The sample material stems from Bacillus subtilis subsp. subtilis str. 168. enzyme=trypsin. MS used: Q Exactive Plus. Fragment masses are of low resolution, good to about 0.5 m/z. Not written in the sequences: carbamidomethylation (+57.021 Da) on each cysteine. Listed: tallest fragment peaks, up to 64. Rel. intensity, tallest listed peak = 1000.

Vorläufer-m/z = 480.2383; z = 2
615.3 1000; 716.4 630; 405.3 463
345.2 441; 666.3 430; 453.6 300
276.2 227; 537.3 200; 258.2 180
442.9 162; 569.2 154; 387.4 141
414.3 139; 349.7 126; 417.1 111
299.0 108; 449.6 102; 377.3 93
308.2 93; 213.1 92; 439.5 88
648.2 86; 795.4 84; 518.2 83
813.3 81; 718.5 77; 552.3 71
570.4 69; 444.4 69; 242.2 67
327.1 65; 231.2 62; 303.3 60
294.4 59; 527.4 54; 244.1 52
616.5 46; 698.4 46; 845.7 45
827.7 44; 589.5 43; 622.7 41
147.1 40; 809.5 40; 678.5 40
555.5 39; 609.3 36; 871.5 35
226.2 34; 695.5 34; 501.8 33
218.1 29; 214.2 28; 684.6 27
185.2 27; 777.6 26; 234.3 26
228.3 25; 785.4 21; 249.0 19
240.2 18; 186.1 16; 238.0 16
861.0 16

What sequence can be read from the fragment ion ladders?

Precursor: m/z 480.2383; charge: 2+; neutral mass: 958.462 Da.

Start at 19.018 (water plus a proton) and follow the y series from the C-terminus:
y1 147.1: +128.1 = K/Q
y2 276.2: +129.1 = E
y3 405.3: +129.1 = E
y4 518.2: +112.9 = L/I
y5 615.3: +97.1 = P
y6 716.4: +101.1 = T
Subtract the last y ion from the whole peptide (MH+): 243.1 = a gap consistent with D + K/Q, or E + N, or G + W, or R + S

b ladder from the N-terminus, baseline proton = 1.007:
b? 244.1: +243.1 = a gap consistent with D + K/Q, or E + N, or G + W, or R + S
b? 345.2: +101.1 = T
b? 555.5: +210.3 = a gap consistent with L/I + P
b? 813.3: +257.8 = a mass that would fit E + E
Beyond the last b ion, up to the whole peptide (MH+, less water): 128.2 = K/Q

From these steps alone: [243.1]TPLEE(K/Q). Mass does not tell L from I, so L stands for either.

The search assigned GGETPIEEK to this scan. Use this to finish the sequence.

243.1: GGE, 243.086 by calculation
Its calculated mass is 958.461 Da, and the precursor gives 958.462.

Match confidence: high
Marked peaks:
615.3	y5
716.4	y6
405.3	y3
345.2	b4
666.3	b7-H2O
276.2	y2
537.3	b6-H2O
258.2	y2-H2O
442.9	y8-H2O^2+
414.3	y7-H2O^2+ or a5
308.2	y5^2+
795.4	b8-H2O
518.2	y4
813.3	b8
327.1	b4-H2O
244.1	b3
616.5	y5 iso1
698.4	y6-H2O
147.1	y1
555.5	b6
226.2	b3-H2O
785.4	a8